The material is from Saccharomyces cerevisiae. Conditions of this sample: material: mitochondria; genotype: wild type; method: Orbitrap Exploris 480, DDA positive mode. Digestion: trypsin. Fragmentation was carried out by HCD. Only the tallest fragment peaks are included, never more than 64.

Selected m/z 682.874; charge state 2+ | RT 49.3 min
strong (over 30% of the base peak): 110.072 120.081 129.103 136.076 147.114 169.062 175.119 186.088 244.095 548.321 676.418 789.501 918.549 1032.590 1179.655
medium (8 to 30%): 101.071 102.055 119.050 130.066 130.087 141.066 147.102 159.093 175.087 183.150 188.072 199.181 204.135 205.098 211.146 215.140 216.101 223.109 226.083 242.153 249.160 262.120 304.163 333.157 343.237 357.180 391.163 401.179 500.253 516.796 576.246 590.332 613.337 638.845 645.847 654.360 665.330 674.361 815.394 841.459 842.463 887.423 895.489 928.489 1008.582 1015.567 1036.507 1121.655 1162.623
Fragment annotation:
mz,ion
136.076,imm. Y
548.321,y4
186.088,b2
676.418,y5
789.501,y6
244.095,int NE
120.081,imm. F
1032.590,y8
1179.655,y9
175.119,y1
918.549,y7
169.062,b2-NH3
590.332,y9++
357.180,int NEI
101.071,imm. Q
1015.567,y8-NH3
674.361,p-NH3++
516.796,y8++
391.163,int FNE
102.055,imm. E
654.360,y10++
576.246,b5
262.120,int FN
333.157,b3
226.083,int NE-H2O
645.847,y10-NH3++
216.101,int NE-CO
1162.623,y9-NH3
Hits:
1) GQFNEIKPYLR, 99%
Modified residues: none; Formula: C63H97N17O17; Monoisotopic mass: 1363.7248 Da; Explained intensity: 57%; Bond coverage: 8 of 10; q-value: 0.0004; Taxon: Saccharomyces cerevisiae; Neutral mass: 1363.733 Da